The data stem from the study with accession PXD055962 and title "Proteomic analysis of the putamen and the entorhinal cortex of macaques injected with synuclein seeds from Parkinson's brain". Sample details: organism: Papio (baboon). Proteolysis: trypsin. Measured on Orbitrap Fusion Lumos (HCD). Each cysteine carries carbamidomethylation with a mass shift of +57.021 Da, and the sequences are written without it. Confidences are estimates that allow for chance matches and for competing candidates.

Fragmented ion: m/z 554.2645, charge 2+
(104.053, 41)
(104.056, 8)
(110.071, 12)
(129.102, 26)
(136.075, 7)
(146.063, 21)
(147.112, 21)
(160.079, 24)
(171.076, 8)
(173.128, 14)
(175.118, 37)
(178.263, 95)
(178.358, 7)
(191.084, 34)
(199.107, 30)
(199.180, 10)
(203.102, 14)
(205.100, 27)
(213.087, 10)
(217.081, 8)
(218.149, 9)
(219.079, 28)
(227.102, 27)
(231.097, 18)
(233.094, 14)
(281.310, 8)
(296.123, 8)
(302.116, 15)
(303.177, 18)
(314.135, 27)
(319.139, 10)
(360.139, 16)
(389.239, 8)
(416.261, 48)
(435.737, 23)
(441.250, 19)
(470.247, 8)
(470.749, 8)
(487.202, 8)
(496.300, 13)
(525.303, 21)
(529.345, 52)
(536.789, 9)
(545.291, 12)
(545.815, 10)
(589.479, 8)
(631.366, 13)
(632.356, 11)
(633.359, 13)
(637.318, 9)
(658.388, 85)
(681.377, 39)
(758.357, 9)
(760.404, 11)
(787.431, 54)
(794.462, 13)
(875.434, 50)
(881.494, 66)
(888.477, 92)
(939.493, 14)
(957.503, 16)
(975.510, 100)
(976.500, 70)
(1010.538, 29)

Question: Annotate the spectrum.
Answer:
y1 +K: 147.11
y3 +LE: 389.24
y5 +EI: 631.37
y6 +E: 760.40
y7 +D: 875.43
b2 +MT: 233.09
y1-H2O: 129.10
a2: 205.10
imm M: 104.05

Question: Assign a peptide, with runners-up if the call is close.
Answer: MTDEEILEK
Posterior probability: 99%
Not ruled out: n/a